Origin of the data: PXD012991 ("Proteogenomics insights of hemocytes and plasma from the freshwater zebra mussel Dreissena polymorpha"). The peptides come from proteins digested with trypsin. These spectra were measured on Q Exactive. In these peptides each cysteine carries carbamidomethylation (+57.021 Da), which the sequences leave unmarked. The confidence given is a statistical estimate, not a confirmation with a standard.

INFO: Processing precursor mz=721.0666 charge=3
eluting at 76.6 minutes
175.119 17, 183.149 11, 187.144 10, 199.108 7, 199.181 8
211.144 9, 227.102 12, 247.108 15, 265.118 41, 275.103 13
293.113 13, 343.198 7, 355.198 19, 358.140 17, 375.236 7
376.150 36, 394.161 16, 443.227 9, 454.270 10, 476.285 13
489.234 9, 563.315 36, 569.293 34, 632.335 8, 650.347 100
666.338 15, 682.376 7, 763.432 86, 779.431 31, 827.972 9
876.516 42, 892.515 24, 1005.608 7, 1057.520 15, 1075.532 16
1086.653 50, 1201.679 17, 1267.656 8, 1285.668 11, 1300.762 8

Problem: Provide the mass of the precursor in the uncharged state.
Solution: 2160.178 Da, calculated as (m/z − 1.00728) × 3.

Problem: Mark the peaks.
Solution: 175.119 y1, 183.149 int LP-CO, 199.108 int PE-CO, 211.144 int LP, 227.102 int PE, 265.118 a2, 275.103 b2-H2O, 293.113 b2, 343.198 int KVD, 355.198 int PEK, 375.236 y3, 376.150 b3-H2O, 394.161 b3, 476.285 y4, 489.234 b4-H2O, 563.315 y5, 569.293 int PEKVD, 632.335 y6-H2O, 650.347 y6, 763.432 y7, 827.972 y15++, 876.516 y8, 1057.520 b9-H2O, 1075.532 b9, 1086.653 y10, 1201.679 y11, 1267.656 b11-H2O, 1285.668 b11

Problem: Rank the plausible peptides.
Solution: EYTLPEKVDPLLLSSTLSR
Posterior probability: 0.99

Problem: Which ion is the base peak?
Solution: m/z 650.347 corresponds to y6, i.e. the last 6 residues (SSTLSR), charge 1+.

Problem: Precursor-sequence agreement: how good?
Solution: Referenced to the computed m/z of 721.0632, the error is +4.7 ppm.

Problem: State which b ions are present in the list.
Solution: b2, b3, b9 and b11.

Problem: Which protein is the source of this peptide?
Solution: SHSP domain-containing protein (DPMN_013538, A0A9D4S2L9), residues 128 to 146.